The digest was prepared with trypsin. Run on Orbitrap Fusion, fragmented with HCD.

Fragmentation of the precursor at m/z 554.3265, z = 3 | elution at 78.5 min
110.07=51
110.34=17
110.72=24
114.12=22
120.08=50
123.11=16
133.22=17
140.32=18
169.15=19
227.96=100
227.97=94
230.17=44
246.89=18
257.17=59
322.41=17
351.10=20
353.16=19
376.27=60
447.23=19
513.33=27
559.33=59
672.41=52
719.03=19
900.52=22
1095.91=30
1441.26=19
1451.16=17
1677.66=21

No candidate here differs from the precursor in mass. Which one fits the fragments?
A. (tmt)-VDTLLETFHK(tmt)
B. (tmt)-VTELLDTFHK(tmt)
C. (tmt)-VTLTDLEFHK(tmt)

B fits best.

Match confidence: high
Peak labels:
110.07 imm. H
120.08 imm. F
230.17 intact tag
257.17 y2++
376.27 y1
513.33 y2
559.33 b3
672.41 b4
900.52 b6